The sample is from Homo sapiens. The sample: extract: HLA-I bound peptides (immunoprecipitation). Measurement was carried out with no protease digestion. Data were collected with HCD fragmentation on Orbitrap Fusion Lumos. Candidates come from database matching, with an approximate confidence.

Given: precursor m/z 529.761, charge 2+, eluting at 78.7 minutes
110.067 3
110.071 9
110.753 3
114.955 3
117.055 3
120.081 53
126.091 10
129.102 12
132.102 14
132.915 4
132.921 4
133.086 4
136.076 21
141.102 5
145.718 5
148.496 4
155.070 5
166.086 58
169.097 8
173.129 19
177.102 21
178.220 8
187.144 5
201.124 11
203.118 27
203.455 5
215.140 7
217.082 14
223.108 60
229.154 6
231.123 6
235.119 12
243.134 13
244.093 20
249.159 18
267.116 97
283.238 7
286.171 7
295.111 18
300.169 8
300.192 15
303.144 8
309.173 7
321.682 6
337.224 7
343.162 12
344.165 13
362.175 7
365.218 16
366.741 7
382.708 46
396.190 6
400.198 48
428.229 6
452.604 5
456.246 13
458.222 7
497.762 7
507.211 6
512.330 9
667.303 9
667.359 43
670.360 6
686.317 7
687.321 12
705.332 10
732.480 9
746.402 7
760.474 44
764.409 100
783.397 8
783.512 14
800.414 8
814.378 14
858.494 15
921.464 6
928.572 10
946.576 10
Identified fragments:
| m/z | ion |
|---|---|
| 764.409 | y7 |
| 267.116 | a2 |
| 166.086 | y1 |
| 120.081 | imm. F |
| 400.198 | y3 |
| 382.708 | y7++ |
| 667.359 | y6 |
| 295.111 | b2 |
| 365.218 | PPGI internal |
| 456.246 | y8++ |
| 235.119 | PH internal |
| 110.071 | imm. H |
| 303.144 | y2 |
| 497.762 | precursor-CH4SO++ |
Proposed peptide: M[Oxidation]FPPGIPHF - secure, 99%
Modifications: oxidation on M1
Elemental formula: C52H71N11O11S
Calculated monoisotopic mass: 1057.5055 Da
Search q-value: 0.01
Neutral mass: 1057.507 Da
Probably co-isolated: IYTRLLPAL (2+, m/z 530.33): y1 132.102, y3 300.192, b6 760.474, y7 783.512, y8 946.576